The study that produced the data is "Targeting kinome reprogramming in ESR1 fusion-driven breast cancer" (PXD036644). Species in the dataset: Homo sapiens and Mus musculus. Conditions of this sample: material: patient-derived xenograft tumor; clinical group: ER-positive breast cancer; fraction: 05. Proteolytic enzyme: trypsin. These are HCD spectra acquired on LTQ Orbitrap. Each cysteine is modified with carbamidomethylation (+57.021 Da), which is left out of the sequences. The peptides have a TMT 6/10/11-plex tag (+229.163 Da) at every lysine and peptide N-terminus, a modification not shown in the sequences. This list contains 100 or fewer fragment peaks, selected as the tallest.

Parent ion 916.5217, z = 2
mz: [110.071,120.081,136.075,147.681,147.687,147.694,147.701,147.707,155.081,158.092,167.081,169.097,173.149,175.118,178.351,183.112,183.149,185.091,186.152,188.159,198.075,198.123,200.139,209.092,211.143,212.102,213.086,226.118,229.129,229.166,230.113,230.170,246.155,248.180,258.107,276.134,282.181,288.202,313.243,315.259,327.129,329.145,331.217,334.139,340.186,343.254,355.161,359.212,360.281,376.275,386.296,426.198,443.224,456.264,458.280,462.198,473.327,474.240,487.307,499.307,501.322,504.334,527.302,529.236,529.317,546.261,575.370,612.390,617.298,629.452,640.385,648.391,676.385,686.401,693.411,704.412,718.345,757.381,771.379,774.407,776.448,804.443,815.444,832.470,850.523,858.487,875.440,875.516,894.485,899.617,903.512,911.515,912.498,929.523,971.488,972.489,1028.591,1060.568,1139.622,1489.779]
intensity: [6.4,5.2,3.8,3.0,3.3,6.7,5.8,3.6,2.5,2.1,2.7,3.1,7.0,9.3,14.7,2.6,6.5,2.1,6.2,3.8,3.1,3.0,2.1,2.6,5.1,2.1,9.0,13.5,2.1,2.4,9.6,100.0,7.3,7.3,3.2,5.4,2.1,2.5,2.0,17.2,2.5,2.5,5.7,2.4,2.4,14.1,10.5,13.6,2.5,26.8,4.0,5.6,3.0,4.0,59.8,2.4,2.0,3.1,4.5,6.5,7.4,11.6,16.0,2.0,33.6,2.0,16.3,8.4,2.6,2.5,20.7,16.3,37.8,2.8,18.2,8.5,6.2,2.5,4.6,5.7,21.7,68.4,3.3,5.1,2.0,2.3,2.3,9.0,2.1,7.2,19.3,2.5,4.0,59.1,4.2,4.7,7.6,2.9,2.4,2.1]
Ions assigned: y1 (376.275) | y2 (504.334) | y3 (575.370) | y4 (704.412) | y5 (832.470) | y6 (929.523) | y7 (1028.591) | y11 (1489.779) | b1 (343.254) | b2 (458.280) | b3 (529.317) | b4 (676.385) | b5 (804.443) | b6 (903.512) | y2-NH3 (487.307) | y4-H2O (686.401) | y5-NH3 (815.444) | y6-H2O (911.515) | y6-NH3 (912.498) | y6-H2O^2 (456.264) | y8-NH3 (1139.622) | a1 (315.259) | a3 (501.322) | a4 (648.391) | a5 (776.448) | a6 (875.516) | internal PQ-CO (198.123) | internal PQ (226.118) | internal QE-CO (230.113) | internal QE (258.107) | internal FQ (276.134) | internal QEA (329.145) | internal DAF (334.139) | internal PQE (355.161) | internal PQEA (426.198) | internal DAFQ (462.198) | imm(F) (120.081) | intact tag (230.170)
First choice: IDAFQVPQEAQK
Reliability: almost certain
Could also be: none
Modified residues: only the fixed ones
Formula: C77[13C]8H136N18[15N]2O24
Share of listed intensity explained: 67%
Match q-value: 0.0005
Protein: Utrophin (UTRN, P46939)
Location: 1368-1379
Species: Homo sapiens
Observed mass: 1831.029 Da
Order not fixed by the main ion series: none